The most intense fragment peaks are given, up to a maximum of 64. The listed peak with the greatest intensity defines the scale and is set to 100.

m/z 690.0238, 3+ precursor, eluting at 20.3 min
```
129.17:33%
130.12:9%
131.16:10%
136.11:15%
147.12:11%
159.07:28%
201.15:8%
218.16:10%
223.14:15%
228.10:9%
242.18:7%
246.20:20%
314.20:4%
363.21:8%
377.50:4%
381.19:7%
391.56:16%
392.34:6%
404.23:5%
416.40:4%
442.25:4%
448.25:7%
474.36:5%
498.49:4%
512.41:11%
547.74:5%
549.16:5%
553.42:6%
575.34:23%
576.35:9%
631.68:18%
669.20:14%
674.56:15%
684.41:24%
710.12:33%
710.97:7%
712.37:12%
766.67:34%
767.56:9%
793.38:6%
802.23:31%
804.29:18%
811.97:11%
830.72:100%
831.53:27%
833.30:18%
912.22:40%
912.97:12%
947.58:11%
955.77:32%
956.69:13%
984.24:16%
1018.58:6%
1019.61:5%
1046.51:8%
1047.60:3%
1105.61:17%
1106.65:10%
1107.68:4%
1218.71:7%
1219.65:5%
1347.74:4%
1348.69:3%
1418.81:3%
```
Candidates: {"TGSYGALAEISASKEAQKEK": "firm, 99%"}
Modifications: none
Monoisotopic mass: 2067.0484 Da
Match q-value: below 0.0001
Protein: Protein phosphatase 1 regulatory subunit 12A (Ppp1r12a, Q9DBR7)
Residues: 443-462
Organism: Mus musculus
Measured neutral mass: 2067.050 Da
Peak assignments: [(147.12, "y1 +K"), (404.23, "y3 +KE"), (947.58, "y8"), (474.36, "y8^2"), (1018.58, "y9 +A"), (1105.61, "y10 +S"), (553.42, "y10^2"), (1218.71, "y11 +I"), (1347.74, "y12 +E"), (674.56, "y12^2"), (1418.81, "y13 +A"), (710.12, "y13^2"), (766.67, "y14^2 +L"), (802.23, "y15^2 +A"), (830.72, "y16^2 +G"), (912.22, "y17^2 +Y"), (955.77, "y18^2 +S"), (984.24, "y19^2 +G"), (159.07, "b2 +TG"), (246.20, "b3 +S"), (669.20, "b14^2"), (129.17, "y1-H2O"), (228.10, "b3-H2O"), (448.25, "b5-H2O"), (131.16, "a2"), (218.16, "a3"), (381.19, "a4"), (684.41, "prec-H2O^3"), (136.11, "imm Y"), (1019.61, "y9+i"), (1106.65, "y10+i"), (1219.65, "y11+i"), (1348.69, "y12+i")]

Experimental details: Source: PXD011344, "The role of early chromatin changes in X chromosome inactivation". The biological source of the sample is Mus musculus. Digestion protease: trypsin. MS/MS on Orbitrap Fusion, fragmentation by HCD. MS2 resolution: low (0.5 m/z tolerance).